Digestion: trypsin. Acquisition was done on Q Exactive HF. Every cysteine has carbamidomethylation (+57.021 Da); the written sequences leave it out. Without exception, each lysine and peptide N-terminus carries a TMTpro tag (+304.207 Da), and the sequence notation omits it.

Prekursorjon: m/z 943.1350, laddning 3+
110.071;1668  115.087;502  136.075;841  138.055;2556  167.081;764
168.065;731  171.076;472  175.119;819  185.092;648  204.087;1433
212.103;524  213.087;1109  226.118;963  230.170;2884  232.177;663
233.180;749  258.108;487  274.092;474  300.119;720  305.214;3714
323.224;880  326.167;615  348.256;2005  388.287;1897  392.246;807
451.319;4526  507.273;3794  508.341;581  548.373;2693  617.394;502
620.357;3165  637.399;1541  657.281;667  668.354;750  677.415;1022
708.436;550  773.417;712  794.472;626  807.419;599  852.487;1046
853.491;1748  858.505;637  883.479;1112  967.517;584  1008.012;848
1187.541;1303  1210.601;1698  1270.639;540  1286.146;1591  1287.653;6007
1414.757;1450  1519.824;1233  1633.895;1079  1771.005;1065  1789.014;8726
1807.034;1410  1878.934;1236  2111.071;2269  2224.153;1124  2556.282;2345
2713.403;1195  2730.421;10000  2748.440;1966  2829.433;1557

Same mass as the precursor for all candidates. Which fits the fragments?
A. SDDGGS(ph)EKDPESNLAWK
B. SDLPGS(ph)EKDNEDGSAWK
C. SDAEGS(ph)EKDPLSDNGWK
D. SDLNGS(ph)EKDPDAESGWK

B fits best. For the b and y ions, the match counts are 5 for A, 9 for B, 5 for C and 5 for D.

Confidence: near certain
Identified fragments: [(305.214, "tag ion"), (392.246, "b1+"), (451.319, "y1+"), (507.273, "b2+"), (620.357, "b3+"), (637.399, "y2+"), (708.436, "y3+"), (852.487, "y5+"), (967.517, "y6+"), (1210.601, "y8+"), (1519.824, "b9-H3PO4+")]